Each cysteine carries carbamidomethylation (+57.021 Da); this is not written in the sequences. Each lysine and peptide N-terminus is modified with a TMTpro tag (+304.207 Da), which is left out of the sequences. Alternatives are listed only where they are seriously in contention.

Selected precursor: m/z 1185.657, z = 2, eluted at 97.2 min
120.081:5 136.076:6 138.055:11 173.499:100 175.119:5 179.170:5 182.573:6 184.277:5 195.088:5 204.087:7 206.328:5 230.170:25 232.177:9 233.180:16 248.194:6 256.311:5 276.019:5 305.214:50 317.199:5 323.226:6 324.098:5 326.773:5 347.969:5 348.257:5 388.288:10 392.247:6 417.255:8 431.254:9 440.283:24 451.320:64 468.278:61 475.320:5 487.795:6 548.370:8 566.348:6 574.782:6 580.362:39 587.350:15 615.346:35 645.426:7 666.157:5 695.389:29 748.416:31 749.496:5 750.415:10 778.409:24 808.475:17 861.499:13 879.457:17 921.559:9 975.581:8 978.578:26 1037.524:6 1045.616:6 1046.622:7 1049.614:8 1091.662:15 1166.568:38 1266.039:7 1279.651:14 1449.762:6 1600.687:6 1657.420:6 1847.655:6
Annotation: [(120.081, "imm. F"), (136.076, "imm. Y"), (305.214, "tag ion"), (440.283, "a1"), (451.320, "y1"), (468.278, "b1"), (580.362, "y2"), (587.350, "a2"), (615.346, "b2"), (695.389, "y3"), (750.415, "a3"), (778.409, "b3"), (808.475, "y4"), (879.457, "b4"), (921.559, "y5"), (978.578, "y6"), (1037.524, "b6"), (1091.662, "y7"), (1166.568, "b7"), (1279.651, "b8"), (1449.762, "b10")]
Proposed sequence: YFYTGTEILGLIDEK, almost certain
Modifications: only the fixed ones
Share of listed intensity explained: 55%
Neutral mass: 2369.299 Da

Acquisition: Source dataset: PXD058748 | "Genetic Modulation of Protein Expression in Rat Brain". Species of origin: Rattus norvegicus. Recorded for this sample: material: whole brain. Peptides were produced with trypsin as the protease. Instrument: Orbitrap Fusion, HCD.